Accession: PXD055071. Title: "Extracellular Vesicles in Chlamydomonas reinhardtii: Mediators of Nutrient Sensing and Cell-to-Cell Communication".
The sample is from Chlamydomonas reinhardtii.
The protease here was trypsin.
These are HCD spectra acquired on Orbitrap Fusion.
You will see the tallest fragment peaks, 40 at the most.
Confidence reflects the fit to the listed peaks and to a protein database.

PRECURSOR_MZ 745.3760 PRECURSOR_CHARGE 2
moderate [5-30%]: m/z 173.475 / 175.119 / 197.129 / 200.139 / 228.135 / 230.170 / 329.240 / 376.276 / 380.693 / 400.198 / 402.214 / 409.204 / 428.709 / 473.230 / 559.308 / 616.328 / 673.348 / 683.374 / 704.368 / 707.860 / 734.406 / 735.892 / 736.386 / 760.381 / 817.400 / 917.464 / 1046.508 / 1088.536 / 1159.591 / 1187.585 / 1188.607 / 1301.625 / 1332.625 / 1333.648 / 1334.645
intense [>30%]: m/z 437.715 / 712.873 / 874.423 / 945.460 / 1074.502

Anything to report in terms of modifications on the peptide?
Yes. Reportable: a TMT 6/10/11-plex tag on the N-terminus.

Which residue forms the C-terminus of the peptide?
G (glycine).

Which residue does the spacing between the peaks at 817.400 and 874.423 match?
Peak-to-peak difference 57.023; matches glycine (G), residue mass 57.021.

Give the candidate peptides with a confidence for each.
{"(+229.16)-TGGGGGGSGGAEINLG": "99%"}

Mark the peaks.
1074.502 (b12) | 874.423 (b10) | 945.460 (b11) | 230.170 (cleaved tag) | 228.135 (int IN) | 817.400 (b9) | 200.139 (int IN-CO) | 760.381 (b8) | 1187.585 (b13) | 1046.508 (a12) | 673.348 (b7) | 917.464 (a11) | 616.328 (b6) | 1301.625 (b14) | 559.308 (b5) | 1159.591 (a13)